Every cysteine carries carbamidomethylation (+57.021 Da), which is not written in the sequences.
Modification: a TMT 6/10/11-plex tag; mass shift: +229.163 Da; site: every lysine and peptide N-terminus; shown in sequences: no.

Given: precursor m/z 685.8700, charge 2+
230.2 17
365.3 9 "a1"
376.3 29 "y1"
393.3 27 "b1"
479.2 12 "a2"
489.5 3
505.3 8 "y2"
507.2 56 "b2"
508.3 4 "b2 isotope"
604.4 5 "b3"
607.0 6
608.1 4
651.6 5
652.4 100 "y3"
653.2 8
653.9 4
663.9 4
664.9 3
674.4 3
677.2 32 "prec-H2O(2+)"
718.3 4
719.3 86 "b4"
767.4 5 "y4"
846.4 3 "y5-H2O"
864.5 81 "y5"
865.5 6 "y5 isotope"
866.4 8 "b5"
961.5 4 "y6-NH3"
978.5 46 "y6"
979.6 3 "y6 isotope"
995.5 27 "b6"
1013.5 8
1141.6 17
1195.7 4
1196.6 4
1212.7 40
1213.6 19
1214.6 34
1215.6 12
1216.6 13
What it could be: {"YNPDFEK": 0.99}
Theoretical neutral mass: 1369.7284 Da; Precursor error: -2.1 ppm; Backbone bonds with an ion: 6 of 6; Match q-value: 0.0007; Measured neutral mass: 1369.725 Da; Termini: one end was not made by the enzyme; Residues the ladder does not order: none

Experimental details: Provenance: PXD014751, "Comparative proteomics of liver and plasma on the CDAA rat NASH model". Organism of origin: Rattus norvegicus. The sample: strain: Han Wistar (RjHan:WI); time: 12 weeks on diet; diet: CDAA and CSAA animals mixed in one TMT plex. The digest was prepared with trypsin. Data were collected with CID fragmentation on Orbitrap Fusion Lumos. Fragments were measured at unit resolution, so match them within 0.5 m/z.